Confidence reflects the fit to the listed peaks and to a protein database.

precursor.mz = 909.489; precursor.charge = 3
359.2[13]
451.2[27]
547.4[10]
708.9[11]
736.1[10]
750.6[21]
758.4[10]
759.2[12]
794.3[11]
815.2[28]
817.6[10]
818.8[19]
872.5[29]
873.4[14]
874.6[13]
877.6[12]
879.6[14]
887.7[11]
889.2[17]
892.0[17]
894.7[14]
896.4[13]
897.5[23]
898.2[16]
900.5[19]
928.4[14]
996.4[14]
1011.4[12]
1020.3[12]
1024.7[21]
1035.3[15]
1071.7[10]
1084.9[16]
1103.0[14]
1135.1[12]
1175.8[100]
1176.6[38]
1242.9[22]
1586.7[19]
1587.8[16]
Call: [+304.2071]-EIPDLPEEPSQTAEEVVTVALR
Est. probability: 90%
Molecular formula: C113[13C]7H197N27[15N]2O42
Intensity explained: 39%
Protein match: UBX domain-containing protein 8 (UBXN8, O00124)
Position in protein: 176-197
Taxon: Homo sapiens
Peaks accounted for:
359.2: y3
547.4: b2
750.6: y14^2+
815.2: y15^2+
872.5: b5
873.4: b5 isotope
879.6: y16^2+
928.4: y17^2+
1035.3: b16^2+
1084.9: b17^2+
1135.1: b18^2+
1175.8: b19-H2O^2+

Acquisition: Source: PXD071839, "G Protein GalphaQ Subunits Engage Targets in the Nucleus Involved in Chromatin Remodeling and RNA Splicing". Derived from Homo sapiens. Experimental condition: strain: HEK293A; material: cells; extract: streptavidin pulldown of biotinylated proteins; multiplexed conditions: Galphaq(Q209L)-TurboID, Galphaq(wild type)-TurboID, TurboID-CaaX control. Proteins were cut into peptides with trypsin. Fragment spectra were generated by CID and measured on Orbitrap Fusion. Fragment tolerance: 0.5 m/z.